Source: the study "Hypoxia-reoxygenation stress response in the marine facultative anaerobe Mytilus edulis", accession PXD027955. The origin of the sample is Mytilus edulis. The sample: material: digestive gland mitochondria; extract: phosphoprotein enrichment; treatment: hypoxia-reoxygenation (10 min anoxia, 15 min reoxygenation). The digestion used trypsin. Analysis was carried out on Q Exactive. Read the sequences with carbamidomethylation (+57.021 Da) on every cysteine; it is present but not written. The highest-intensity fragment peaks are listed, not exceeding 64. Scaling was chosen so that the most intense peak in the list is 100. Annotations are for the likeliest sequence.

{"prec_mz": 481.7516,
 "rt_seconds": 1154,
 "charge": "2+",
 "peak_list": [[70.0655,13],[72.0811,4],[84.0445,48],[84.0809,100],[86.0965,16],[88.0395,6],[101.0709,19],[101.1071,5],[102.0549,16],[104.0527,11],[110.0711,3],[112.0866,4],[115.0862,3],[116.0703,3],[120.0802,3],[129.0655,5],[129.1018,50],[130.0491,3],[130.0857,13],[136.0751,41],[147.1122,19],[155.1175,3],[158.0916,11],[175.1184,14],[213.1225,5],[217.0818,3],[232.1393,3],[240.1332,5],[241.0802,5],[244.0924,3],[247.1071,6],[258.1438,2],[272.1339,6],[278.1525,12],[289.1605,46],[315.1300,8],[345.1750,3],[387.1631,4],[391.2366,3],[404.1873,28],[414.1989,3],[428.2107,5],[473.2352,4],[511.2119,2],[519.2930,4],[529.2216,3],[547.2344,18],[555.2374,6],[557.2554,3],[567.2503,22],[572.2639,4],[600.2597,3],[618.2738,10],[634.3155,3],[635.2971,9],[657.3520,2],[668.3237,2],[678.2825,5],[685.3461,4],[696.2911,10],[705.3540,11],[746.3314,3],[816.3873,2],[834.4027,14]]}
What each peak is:
147.1122: y1
278.1525: y2
391.2366: y3
519.2930: y4
634.3155: y5
705.3540: y6
834.4027: y7
258.1438: b2
572.2639: b5
685.3461: b6
816.3873: b7
129.1018: y1-H2O
130.0857: y1-NH3
240.1332: b2-H2O
555.2374: b5-NH3
668.3237: b6-NH3
101.1071: a1
657.3520: a6
473.2352: parent-NH3^2+
84.0445: imm. E-H2O
84.0809: imm. K-NH3
86.0965: imm. L/I
88.0395: imm. D
101.0709: imm. Q
102.0549: imm. E
104.0527: imm. M
Peptide matches:
1. KEADQLMK [99%]
Modifications: none
Formula: C40H71N11O14S
Monoisotopic mass: 961.4903 Da
Mass error: -1.7 ppm
Share of listed intensity explained: 54%
Source protein: SLC25A23S (MEDL_18831, A0A8S3RCR9)
Species: Mytilus edulis
Order taken from the database: none
Likely co-fragmented peptide: KSESDAQEYDGGR, charge 3, m/z 481.21; its peaks: y1 175.1184, y2 232.1393, y3 289.1605, b3 345.1750, y4 404.1873, b5 547.2344, y5 567.2503, b6 618.2738, y6 696.2911, b7 746.3314